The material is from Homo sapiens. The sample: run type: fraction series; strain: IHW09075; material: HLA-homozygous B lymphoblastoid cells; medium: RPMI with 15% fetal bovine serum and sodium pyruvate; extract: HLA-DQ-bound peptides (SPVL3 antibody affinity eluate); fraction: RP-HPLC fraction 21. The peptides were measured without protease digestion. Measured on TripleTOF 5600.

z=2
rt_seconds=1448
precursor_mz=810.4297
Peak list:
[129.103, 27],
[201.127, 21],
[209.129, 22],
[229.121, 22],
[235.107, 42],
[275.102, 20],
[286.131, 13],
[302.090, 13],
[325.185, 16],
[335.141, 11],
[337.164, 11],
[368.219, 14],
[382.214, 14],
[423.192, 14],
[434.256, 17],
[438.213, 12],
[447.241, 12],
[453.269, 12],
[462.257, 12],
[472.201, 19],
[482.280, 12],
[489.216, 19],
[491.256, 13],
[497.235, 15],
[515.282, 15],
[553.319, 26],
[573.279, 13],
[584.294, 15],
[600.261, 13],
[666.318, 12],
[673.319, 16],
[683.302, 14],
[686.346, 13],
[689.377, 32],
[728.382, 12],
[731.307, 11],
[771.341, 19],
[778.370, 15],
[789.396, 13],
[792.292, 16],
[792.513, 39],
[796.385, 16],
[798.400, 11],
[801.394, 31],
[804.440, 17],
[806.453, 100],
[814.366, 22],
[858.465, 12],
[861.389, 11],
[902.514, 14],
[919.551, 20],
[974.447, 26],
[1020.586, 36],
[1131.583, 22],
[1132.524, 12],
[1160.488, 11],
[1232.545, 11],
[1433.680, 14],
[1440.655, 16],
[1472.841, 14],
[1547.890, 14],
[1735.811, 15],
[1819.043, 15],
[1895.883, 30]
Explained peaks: a2 = 201.127 | b2 = 229.121 | internal PGVA = 325.185 | internal AHQ = 337.164 | b4 = 472.201 | y4 = 482.280 | y5 = 553.319 | b5 = 600.261 | b6-H2O = 683.302 | y8-NH3 = 789.396 | b7-H2O = 796.385 | p-H2O^2 = 801.394 | y8 = 806.453 | b7 = 814.366 | y9-NH3 = 902.514 | y9 = 919.551 | y10 = 1020.586 | y11-NH3 = 1131.583
Assignment: DLDQQTLPGVAHQVV
Estimated probability: 99%
Elemental formula: C70H114N20O24
Calculated monoisotopic mass: 1618.8315 Da
Mass error: +8.2 ppm
Matched intensity: 36%
Bonds covered: 7 of 14
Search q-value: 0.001
Protein match: Anion exchange protein 2 (SLC4A2, P04920)
Protein positions: 388-402
Protein's organism: Homo sapiens
Observed mass: 1618.845 Da